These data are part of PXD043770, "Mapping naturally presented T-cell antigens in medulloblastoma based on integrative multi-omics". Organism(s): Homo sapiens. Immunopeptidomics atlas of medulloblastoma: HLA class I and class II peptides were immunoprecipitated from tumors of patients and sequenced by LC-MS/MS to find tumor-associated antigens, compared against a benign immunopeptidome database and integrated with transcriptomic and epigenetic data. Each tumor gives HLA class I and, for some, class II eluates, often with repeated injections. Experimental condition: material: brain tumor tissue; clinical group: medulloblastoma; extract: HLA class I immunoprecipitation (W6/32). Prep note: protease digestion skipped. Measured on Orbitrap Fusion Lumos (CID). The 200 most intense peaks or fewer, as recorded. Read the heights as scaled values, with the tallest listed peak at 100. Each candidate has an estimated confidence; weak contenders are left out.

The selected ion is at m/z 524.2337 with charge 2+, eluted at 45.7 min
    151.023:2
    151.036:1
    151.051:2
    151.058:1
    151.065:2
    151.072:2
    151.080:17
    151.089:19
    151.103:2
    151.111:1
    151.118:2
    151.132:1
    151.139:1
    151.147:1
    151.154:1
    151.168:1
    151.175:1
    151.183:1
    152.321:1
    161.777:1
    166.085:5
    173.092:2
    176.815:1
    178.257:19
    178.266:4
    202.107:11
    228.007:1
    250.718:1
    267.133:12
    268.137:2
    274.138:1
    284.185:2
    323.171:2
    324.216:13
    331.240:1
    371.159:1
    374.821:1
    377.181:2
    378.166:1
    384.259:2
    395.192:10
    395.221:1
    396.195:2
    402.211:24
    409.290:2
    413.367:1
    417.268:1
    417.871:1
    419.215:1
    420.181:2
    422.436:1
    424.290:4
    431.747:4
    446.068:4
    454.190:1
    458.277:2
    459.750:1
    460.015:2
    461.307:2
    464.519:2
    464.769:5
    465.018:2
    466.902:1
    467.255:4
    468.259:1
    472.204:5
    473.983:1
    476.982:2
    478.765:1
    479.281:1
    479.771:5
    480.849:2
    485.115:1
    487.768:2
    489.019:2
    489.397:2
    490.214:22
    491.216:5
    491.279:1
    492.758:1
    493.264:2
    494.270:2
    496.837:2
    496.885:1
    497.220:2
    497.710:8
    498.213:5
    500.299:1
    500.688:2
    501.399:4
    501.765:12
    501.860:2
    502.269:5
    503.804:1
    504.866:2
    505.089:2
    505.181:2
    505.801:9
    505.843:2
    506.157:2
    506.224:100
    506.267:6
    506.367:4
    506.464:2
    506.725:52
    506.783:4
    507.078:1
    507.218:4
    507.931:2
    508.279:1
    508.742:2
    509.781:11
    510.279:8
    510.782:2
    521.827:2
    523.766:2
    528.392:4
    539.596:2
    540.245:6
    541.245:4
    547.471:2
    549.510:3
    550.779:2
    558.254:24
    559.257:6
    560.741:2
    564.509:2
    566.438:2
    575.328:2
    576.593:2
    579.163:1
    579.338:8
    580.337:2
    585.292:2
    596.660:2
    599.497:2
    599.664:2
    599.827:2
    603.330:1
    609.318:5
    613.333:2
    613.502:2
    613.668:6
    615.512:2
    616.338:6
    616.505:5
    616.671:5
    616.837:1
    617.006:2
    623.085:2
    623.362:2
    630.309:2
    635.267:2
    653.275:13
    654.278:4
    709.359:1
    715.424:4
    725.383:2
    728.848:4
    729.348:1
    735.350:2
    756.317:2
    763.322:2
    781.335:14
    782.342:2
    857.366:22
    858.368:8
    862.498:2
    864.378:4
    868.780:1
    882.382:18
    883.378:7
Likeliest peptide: TATSEYQTF 0.99
PTMs: none
Theoretical neutral mass: 1046.4557 Da
Bonds covered: 6 of 8
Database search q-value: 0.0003
Protein match: Prothrombin (F2, P00734)
Taxon: Homo sapiens
Precursor neutral mass: 1046.453 Da
Stretches of unproven order: T1-A2, S4-E5
Assigned peaks: {"166.085": "y_1 +F", "267.133": "y_2 +T", "395.192": "y_3 +Q", "558.254": "y_4 +Y", "173.092": "b_2 +TA", "274.138": "b_3 +T", "490.214": "b_5 +SE", "653.275": "b_6 +Y", "781.335": "b_7 +Q", "882.382": "b_8 +T", "377.181": "y_3-H2O", "378.166": "y_3-NH3", "540.245": "y_4-H2O", "756.317": "y_6-H2O", "857.366": "y_7-H2O", "472.204": "b_5-H2O", "635.267": "b_6-H2O", "763.322": "b_7-H2O", "864.378": "b_8-H2O", "268.137": "y_2+i", "396.195": "y_3+i", "491.216": "b_5+i", "541.245": "y_4-H2O+i", "559.257": "y_4+i", "654.278": "b_6+i", "782.342": "b_7+i", "858.368": "y_7-H2O+i", "883.378": "b_8+i"}